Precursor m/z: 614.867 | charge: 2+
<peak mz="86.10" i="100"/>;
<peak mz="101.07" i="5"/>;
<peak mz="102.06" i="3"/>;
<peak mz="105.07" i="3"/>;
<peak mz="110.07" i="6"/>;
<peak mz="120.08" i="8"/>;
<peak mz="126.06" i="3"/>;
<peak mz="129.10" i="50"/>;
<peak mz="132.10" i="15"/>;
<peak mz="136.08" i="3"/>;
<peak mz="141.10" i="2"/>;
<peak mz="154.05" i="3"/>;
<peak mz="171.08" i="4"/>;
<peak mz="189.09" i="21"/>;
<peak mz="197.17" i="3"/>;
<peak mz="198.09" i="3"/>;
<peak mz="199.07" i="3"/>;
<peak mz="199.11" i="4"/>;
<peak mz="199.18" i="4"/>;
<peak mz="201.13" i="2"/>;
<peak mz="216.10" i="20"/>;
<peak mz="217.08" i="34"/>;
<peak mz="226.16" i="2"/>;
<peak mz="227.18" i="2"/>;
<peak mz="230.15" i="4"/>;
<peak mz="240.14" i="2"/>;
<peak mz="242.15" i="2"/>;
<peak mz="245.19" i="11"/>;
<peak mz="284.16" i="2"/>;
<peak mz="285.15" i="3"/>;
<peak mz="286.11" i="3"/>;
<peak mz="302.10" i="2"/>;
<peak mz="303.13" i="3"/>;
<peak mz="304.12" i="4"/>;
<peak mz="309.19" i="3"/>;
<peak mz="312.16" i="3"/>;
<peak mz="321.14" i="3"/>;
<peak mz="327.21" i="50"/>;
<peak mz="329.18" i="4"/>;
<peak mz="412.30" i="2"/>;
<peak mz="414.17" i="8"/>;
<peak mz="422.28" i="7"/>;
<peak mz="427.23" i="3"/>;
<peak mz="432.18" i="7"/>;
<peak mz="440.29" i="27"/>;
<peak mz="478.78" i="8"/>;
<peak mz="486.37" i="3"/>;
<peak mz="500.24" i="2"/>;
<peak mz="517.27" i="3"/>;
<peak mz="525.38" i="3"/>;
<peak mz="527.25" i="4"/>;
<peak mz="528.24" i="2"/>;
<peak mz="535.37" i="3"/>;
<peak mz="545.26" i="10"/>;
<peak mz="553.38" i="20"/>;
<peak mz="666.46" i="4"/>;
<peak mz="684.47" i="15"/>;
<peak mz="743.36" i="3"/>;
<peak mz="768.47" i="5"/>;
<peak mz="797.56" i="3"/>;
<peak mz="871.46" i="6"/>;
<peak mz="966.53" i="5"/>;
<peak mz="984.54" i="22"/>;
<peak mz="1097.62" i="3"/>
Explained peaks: y1 = 132.10; y2 = 245.19; y4 = 486.37; y6 = 684.47; y7 = 797.56; b2 = 217.08; b3 = 304.12; b4 = 432.18; b5 = 545.26; b7 = 743.36; b8 = 871.46; b9 = 984.54; b10 = 1097.62; y2-18 = 227.18; y6-18 = 666.46; b2-18 = 199.07; b3-18 = 286.11; b4-18 = 414.17; b5-18 = 527.25; b5-17 = 528.24; b8-18^2 = 427.23; b9-18 = 966.53; a2 = 189.09; a5 = 517.27; internal SQ-18 = 198.09; internal PT = 199.11; internal SQ = 216.10; internal TK = 230.15; internal QL = 242.15; internal PTK-18 = 309.19; internal PTK = 327.21; internal SQL = 329.18; internal LPTK = 440.29; internal PTKII = 553.38; imm(L/I) = 86.10; imm(Q) = 101.07; imm(E) = 102.06
First choice: SESQLPTKIIL
Probability correct: 0.99
Mods: none | Explained intensity: 76% | Cleavages seen: 8 of 10 | Taxon: Homo sapiens | Order not fixed by the main ion series: S1-E2, P6-T7

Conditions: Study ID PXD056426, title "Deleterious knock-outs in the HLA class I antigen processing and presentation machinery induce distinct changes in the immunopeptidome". Sampled organism(s): Homo sapiens. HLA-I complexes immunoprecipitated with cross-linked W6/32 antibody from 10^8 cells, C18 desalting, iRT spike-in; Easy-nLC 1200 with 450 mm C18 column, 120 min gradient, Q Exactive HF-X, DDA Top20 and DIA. Sample conditions: strain: HAP1; material: cultured cells; extract: HLA class I immunopeptides (W6/32 immunoprecipitation). The spectra come from peptides that were not subjected to protease digestion. Fragmentation method: HCD.